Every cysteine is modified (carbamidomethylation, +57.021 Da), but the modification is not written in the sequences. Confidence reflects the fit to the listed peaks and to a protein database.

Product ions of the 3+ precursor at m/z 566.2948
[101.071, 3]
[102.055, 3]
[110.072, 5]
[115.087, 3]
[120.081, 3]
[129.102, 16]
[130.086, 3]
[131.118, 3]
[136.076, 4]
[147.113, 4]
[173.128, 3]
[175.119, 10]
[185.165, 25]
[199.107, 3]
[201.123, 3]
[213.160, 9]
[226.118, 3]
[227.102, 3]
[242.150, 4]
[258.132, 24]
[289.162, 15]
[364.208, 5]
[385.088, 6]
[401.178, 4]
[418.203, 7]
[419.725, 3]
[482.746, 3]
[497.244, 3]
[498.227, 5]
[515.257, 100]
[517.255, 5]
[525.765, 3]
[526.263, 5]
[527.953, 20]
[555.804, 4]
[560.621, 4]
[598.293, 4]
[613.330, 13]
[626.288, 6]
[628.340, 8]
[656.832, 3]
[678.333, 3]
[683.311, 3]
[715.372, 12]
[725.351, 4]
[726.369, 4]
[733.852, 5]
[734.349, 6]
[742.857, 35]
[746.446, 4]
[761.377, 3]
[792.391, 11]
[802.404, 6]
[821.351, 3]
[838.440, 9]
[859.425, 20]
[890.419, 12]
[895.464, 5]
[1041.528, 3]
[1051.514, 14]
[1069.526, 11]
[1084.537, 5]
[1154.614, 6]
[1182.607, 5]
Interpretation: LVERDPQGSSLPEGGR, very strong
Formula: C70H117N23O26; Calculated monoisotopic mass: 1695.8540 Da; Cleavages seen: 12 of 15; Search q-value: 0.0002; Protein: Zinc finger and SCAN domain-containing protein 18 (ZSCAN18, Q8TBC5); Residues: 268-283; Taxon: Homo sapiens; Precursor neutral mass: 1695.863 Da; Order not shown by the fragments: R4-D5, P6-Q7
Labelled peaks:
101.071 → imm Q
102.055 → imm E
173.128 → int SL-CO
175.119 → y1
185.165 → a2
199.107 → int PE-CO
201.123 → int SL
213.160 → b2
226.118 → int PQ
227.102 → int PE
258.132 → y5++
289.162 → y3
401.178 → y4-NH3
418.203 → y4
419.725 → b7++
482.746 → b9-H2O++
497.244 → y5-H2O
498.227 → y5-NH3
515.257 → y5
526.263 → b10-H2O++
560.621 → precursor-NH3+++
613.330 → b5
628.340 → y6
678.333 → y13++
715.372 → y7
733.852 → y14-H2O++
734.349 → y14-NH3++
742.857 → y14++
792.391 → y15++
802.404 → y8
838.440 → b7
859.425 → y9
895.464 → b8
1041.528 → a10
1051.514 → b10-H2O
1069.526 → b10
1084.537 → y11
1154.614 → a11
1182.607 → b11

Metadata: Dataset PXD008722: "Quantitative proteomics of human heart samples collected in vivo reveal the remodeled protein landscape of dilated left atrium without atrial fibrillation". Sampled organism(s): Homo sapiens. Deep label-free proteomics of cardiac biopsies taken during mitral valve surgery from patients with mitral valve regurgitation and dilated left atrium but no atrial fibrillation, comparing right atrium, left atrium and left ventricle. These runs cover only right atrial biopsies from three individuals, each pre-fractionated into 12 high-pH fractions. Conditions of this sample: material: right atrium biopsy; clinical group: mitral valve regurgitation; fraction: 7. Enzymatic digestion was performed using trypsin. Mass spectrometer Q Exactive, fragmentation HCD.